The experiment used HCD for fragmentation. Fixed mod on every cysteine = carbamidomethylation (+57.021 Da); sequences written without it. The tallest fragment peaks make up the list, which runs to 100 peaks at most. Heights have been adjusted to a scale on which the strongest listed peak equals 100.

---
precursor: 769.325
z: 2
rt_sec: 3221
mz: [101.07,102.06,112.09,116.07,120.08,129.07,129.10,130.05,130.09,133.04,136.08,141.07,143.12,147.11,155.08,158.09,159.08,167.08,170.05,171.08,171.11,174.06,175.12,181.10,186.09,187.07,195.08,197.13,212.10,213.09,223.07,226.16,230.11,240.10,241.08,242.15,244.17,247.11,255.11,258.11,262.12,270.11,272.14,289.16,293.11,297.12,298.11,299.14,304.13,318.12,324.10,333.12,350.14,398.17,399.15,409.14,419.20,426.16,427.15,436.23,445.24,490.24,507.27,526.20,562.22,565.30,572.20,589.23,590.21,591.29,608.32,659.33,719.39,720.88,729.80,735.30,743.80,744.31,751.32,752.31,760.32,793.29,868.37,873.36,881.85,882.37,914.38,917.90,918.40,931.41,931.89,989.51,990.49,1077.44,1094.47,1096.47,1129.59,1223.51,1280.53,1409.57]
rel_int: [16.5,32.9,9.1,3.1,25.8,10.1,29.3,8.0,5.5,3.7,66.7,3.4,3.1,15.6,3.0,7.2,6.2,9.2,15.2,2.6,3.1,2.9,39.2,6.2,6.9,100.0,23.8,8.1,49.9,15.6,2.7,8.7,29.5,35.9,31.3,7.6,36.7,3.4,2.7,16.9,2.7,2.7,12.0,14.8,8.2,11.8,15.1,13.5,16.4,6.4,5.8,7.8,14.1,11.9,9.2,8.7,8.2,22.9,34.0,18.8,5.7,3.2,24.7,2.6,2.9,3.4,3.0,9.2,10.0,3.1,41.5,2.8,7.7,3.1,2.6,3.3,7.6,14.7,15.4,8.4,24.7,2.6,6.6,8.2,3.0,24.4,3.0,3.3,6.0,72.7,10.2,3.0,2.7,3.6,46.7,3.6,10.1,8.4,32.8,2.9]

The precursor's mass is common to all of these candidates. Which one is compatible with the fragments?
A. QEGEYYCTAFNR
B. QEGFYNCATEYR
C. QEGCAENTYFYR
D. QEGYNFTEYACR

Best fit: A

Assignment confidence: 99%
Labelled peaks: 101.07 a1 | 102.06 imm. E | 112.09 imm. R-NH3 | 120.08 imm. F | 133.04 imm. C(cam) | 136.08 imm. Y | 158.09 y1-NH3 | 159.08 EG-CO internal | 175.12 y1 | 187.07 EG internal | 230.11 a2 | 240.10 b2-H2O | 241.08 b2-NH3 | 258.11 b2 | 262.12 FN internal | 272.14 y2-NH3 | 289.16 y2 | 293.11 EY internal | 297.12 b3-H2O | 298.11 b3-NH3 | 324.10 YC internal | 333.12 CTA internal | 350.14 GEY internal | 419.20 y3-NH3 | 426.16 b4-H2O | 427.15 b4-NH3 | 436.23 y3 | 490.24 y4-NH3 | 507.27 y4 | 589.23 b5-H2O | 590.21 b5-NH3 | 591.29 y5-NH3 | 608.32 y5 | 751.32 y6-NH3 | 760.32 parent-H2O 2+ | 914.38 y7-NH3 | 931.41 y7 | 1077.44 y8-NH3 | 1094.47 y8 | 1223.51 y9 | 1280.53 y10 | 1409.57 y11